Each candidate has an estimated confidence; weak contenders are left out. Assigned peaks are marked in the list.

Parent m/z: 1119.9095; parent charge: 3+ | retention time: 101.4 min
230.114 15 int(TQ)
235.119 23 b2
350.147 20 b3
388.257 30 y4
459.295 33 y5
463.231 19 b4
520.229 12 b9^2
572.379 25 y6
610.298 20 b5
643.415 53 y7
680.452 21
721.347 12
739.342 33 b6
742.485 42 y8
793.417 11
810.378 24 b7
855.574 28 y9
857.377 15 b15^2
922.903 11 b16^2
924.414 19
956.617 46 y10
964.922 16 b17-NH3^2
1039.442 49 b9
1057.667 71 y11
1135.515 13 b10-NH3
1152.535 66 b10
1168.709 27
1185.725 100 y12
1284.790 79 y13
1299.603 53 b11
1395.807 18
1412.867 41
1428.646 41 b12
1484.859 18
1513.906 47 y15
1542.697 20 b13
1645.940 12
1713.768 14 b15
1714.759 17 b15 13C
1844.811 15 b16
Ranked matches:
1) PHDIFEANDLFENGNMTQVQTTLVALAGLAK (fairly confident)
Modifications: none
Calculated monoisotopic mass: 3356.6711 Da
Matched intensity: 85%
Bond coverage: 23 of 30
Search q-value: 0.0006
Protein: Calponin-3 (CNN3, Q15417)
Position in protein: 100-130
Neutral mass: 3356.707 Da

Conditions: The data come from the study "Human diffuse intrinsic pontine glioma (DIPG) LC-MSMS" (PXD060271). Derived from Homo sapiens. The digest was prepared with trypsin. Data were collected with HCD fragmentation on Q Exactive HF.